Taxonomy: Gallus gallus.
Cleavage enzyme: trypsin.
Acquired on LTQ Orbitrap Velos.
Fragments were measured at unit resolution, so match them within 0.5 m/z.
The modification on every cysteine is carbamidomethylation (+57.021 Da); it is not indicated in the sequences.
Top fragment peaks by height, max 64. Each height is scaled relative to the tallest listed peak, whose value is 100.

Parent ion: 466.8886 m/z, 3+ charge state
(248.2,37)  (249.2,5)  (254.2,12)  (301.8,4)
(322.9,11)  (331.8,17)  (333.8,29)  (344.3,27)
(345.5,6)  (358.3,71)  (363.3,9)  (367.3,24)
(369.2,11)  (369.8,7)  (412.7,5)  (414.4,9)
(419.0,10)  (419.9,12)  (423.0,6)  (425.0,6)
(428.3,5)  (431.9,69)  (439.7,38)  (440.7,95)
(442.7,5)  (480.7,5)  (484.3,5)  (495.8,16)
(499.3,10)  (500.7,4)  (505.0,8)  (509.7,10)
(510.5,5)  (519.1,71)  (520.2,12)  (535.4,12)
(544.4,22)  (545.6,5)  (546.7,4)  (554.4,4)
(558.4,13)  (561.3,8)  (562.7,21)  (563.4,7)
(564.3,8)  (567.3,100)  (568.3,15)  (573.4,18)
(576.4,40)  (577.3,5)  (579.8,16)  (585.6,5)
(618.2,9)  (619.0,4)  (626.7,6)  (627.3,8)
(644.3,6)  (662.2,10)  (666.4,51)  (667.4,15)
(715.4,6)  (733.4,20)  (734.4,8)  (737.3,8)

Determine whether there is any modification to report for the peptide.
The answer is yes: oxidation on M7.

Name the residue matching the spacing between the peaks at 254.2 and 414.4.
The observed gap, 160.2, agrees with the residue mass of cysteine (C) with carbamidomethylation, 160.0.

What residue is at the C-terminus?
That is lysine (K).

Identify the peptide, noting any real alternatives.
RPCFTAM[+15.9949]GVDTK
Certainty: 0.99

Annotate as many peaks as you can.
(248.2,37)[y2]  (249.2,5)[?]  (254.2,12)[b2]  (301.8,4)[?]
(322.9,11)[?]  (331.8,17)[b5 2+]  (333.8,29)[y6 2+]  (344.3,27)[?]
(345.5,6)[?]  (358.3,71)[b6-H2O 2+]  (363.3,9)[y3]  (367.3,24)[b6 2+]
(369.2,11)[y7 2+]  (369.8,7)[?]  (412.7,5)[?]  (414.4,9)[b3]
(419.0,10)[?]  (419.9,12)[y8 2+]  (423.0,6)[?]  (425.0,6)[?]
(428.3,5)[?]  (431.9,69)[b7-H2O 2+]  (439.7,38)[?]  (440.7,95)[b7 2+]
(442.7,5)[?]  (480.7,5)[?]  (484.3,5)[?]  (495.8,16)[?]
(499.3,10)[?]  (500.7,4)[?]  (505.0,8)[?]  (509.7,10)[?]
(510.5,5)[?]  (519.1,71)[b9 2+ or y5]  (520.2,12)[?]  (535.4,12)[?]
(544.4,22)[?]  (545.6,5)[?]  (546.7,4)[?]  (554.4,4)[?]
(558.4,13)[?]  (561.3,8)[b4]  (562.7,21)[?]  (563.4,7)[?]
(564.3,8)[?]  (567.3,100)[b10-H2O 2+]  (568.3,15)[?]  (573.4,18)[y10 2+]
(576.4,40)[b10 2+]  (577.3,5)[?]  (579.8,16)[?]  (585.6,5)[?]
(618.2,9)[?]  (619.0,4)[?]  (626.7,6)[?]  (627.3,8)[?]
(644.3,6)[?]  (662.2,10)[?]  (666.4,51)[y6]  (667.4,15)[y6 isotope]
(715.4,6)[b6-H2O]  (733.4,20)[b6]  (734.4,8)[b6 isotope]  (737.3,8)[y7]

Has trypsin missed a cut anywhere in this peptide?
None.

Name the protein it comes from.
Albumin (ALB, P19121), residues 513 to 524.

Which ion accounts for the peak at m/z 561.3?
Assignment for m/z 561.3: b4, i.e. the first 4 residues (RPCF), charge 1+.

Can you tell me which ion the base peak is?
At m/z 567.3: b10-H2O 2+, corresponding to the first 10 residues (RPCFTAMGVD), charge 2+ after loss of water.